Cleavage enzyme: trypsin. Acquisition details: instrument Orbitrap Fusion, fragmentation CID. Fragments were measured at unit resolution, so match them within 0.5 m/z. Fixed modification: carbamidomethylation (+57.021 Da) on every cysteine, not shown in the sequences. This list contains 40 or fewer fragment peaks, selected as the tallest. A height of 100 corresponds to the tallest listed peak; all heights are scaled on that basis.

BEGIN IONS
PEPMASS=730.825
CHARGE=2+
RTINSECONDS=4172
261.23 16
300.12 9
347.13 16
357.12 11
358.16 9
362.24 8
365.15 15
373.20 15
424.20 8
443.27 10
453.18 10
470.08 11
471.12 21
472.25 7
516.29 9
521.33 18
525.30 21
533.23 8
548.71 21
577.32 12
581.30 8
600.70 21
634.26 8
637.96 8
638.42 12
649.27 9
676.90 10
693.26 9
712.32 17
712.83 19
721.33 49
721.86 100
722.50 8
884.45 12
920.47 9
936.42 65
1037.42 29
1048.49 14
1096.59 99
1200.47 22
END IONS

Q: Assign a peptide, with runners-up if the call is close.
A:
1. YGGSPDYSLTNMR (prob. 0.99)

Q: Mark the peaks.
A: y4 = 521.33 | y5 = 634.26 | y6 = 721.33 | y7 = 884.45 | y9 = 1096.59 | y12²⁺ = 649.27 | b4 = 365.15 | b6 = 577.32 | b4-H2O = 347.13 | a7 = 712.32 | precursor-H2O²⁺ = 721.86

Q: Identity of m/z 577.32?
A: The peak at m/z 577.32 is b6: the first 6 residues (YGGSPD), charge 1+.